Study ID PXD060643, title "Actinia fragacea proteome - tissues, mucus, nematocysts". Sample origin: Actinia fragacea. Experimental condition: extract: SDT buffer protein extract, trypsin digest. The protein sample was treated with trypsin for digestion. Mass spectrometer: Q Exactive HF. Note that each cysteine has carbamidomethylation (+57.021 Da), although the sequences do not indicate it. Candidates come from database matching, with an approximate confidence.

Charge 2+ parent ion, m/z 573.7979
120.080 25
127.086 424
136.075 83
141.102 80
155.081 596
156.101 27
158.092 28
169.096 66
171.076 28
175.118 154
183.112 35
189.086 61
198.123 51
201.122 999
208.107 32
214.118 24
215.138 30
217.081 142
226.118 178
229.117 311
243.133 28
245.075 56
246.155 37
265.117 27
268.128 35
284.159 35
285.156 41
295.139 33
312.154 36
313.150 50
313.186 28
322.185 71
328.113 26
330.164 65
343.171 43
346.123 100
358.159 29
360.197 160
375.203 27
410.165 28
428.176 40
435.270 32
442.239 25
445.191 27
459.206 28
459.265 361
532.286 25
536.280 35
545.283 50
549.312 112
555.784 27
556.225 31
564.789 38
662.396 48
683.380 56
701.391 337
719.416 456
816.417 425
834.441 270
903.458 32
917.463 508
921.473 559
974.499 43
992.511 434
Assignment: GPASDGLNIFR
Match probability: 0.99
Modified residues: none
Calculated mass: 1145.5829 Da
Error: -1.5 ppm
Intensity explained: 49%
Bonds covered: 10 of 10
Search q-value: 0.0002
Protein match: Uncharacterized protein LOC116300941 (LOC116300941, A0A6P8IGE3)
Location: 116-126
Cleavage: one end was not made by the enzyme
Fragment matches:
* 120.080 = imm(F)
* 127.086 = a2
* 141.102 = PA-CO internal
* 155.081 = b2
* 158.092 = y1-NH3
* 169.096 = PA internal
* 175.118 = y1
* 198.123 = a3
* 208.107 = b3-H2O
* 226.118 = b3
* 285.156 = a4
* 295.139 = b4-H2O
* 313.150 = b4
* 322.185 = y2
* 375.203 = NIF internal
* 410.165 = b5-H2O
* 428.176 = b5
* 435.270 = y3
* 532.286 = y4-NH3
* 536.280 = y10-H2O 2+
* 545.283 = y10 2+
* 549.312 = y4
* 564.789 = precursor-H2O 2+
* 662.396 = y5
* 719.416 = y6
* 834.441 = y7
* 903.458 = y8-H2O
* 921.473 = y8
* 974.499 = y9-H2O
* 992.511 = y9